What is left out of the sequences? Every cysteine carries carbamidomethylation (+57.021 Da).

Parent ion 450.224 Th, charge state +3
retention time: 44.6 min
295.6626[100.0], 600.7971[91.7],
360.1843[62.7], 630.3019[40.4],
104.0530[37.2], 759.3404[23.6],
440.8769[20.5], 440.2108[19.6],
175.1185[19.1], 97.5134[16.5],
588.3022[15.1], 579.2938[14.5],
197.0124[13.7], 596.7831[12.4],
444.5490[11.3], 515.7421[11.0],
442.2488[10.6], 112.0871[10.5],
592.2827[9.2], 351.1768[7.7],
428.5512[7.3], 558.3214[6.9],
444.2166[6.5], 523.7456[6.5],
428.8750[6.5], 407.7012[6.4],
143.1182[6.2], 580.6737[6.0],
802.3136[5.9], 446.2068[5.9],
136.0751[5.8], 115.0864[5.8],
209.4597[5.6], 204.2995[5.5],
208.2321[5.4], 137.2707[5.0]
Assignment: MGLRGDEMRQR
Confidence: 99%
Formula: C52H93N21O17S2
Bond coverage: 5 of 10
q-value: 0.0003
Observed mass: 1347.650 Da
Fragment matches:
y4²⁺ 295.6626
y10-NH3²⁺ 600.7971
y5²⁺ 360.1843
b6 630.3019
imm(M) 104.0530
b7 759.3404
y1 175.1185
parent-NH3³⁺ 444.5490
y8-NH3²⁺ 515.7421
y3-NH3 442.2488
imm(R-NH3) 112.0871
y5-H2O²⁺ 351.1768
parent-H2O³⁺ 444.2166
b9²⁺ 523.7456
y7²⁺ 446.2068

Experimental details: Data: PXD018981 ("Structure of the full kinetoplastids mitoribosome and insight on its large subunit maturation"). Organisms in this study: Leishmania tarentolae and Trypanosoma cruzi cruzi. Proteolysis was carried out with trypsin. Acquired on Q Exactive.